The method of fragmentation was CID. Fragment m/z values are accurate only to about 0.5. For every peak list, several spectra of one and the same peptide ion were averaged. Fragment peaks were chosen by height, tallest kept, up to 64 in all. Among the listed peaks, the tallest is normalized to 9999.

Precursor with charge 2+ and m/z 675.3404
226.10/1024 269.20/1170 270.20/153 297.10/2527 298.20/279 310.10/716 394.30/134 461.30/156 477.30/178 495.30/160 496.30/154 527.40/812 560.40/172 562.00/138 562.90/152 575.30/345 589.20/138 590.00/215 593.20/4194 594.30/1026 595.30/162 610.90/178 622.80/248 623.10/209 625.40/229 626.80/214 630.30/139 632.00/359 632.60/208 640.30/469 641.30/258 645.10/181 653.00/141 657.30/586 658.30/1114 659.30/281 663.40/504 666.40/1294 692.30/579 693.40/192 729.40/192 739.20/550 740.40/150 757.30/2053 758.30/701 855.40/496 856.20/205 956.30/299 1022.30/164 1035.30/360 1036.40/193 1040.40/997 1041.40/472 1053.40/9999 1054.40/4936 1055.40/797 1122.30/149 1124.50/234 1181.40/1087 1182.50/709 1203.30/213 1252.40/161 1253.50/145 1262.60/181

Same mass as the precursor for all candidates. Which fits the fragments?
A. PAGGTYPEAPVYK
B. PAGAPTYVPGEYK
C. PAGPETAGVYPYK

It is B, PAGAPTYVPGEYK. Per candidate, the matched b and y ions number 9 for A, 21 for B and 9 for C.

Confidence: 0.99
Peaks accounted for: {"y(2) +YK": 310.10, "y(5) +PGE": 593.20, "y(6) +V": 692.30, "y(7) +Y": 855.40, "y(8) +T": 956.30, "y(9) +P": 1053.40, "y(9)^2": 527.40, "y(10) +A": 1124.50, "y(11) +G": 1181.40, "y(12)^2 +A": 626.80, "b(3) +PAG": 226.10, "b(4) +A": 297.10, "b(7) +PTY": 658.30, "b(8) +V": 757.30, "b(11) +PGE": 1040.40, "y(5)-H2O": 575.30, "b(7)-H2O": 640.30, "b(8)-H2O": 739.20, "a(4)": 269.20, "p-H2O^2": 666.40, "y(5) M+1": 594.30, "b(7)-H2O M+1": 641.30, "b(7) M+1": 659.30, "y(6) M+1": 693.40, "b(8) M+1": 758.30, "b(11) M+1": 1041.40, "y(9) M+1": 1054.40, "y(11) M+1": 1182.50}